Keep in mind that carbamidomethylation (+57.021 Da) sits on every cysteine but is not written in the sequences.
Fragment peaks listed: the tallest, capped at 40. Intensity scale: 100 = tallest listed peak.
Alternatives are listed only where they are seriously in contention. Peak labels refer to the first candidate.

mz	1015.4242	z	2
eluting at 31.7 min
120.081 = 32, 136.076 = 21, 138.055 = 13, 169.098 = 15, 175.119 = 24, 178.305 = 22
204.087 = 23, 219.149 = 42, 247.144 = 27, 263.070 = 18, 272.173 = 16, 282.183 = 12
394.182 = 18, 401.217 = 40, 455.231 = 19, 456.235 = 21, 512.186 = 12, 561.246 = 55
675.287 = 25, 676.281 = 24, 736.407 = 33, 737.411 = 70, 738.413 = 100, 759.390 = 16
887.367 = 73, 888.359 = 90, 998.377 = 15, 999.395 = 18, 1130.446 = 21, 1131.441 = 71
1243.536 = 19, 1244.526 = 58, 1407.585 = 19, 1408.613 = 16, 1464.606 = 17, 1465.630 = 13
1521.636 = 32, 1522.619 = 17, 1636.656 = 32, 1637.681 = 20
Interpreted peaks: 175.119 = y1 +R, 401.217 = y3 +PE, 561.246 = y4 +C, 676.281 = y5 +N[+0.9840], 888.359 = y7 +PD, 1131.441 = y9 +DQ, 1244.526 = y10 +L, 1407.585 = y11 +Y, 1464.606 = y12 +G, 1521.636 = y13 +G, 1636.656 = y14 +D, 247.144 = b2 +FV, 394.182 = b3 +M[+15.9949], 999.395 = y8-17, 219.149 = a2, 263.070 = int. M[+15.9949]D, 120.081 = Imm-F, 136.076 = Imm-Y
Suggested sequence: FVM[+15.9949]DGGYLDQPDN[+0.9840]CPER
Probability: 0.90
Also possible: none in contention
Elemental formula: C85H124N22O32S2
Matched intensity: 52%
Backbone bonds with an ion: 12 of 16
Protein match: Insulin receptor (INSR, P06213)
Taxon: Homo sapiens
Order not shown by the fragments: F1-V2, D9-Q10, P11-D12, P15-E16

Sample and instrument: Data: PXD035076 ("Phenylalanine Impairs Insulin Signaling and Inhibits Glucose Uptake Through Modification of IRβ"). This one is from Homo sapiens. Conditions of this sample: strain: HepG2; material: cells; genotype: ectopic expression of FLAG-tagged insulin receptor; extract: anti-FLAG immunoprecipitation of insulin receptor, on-bead trypsin digest. Protein digestion was performed with trypsin. Mass spectrometer Orbitrap Fusion Lumos, fragmentation HCD.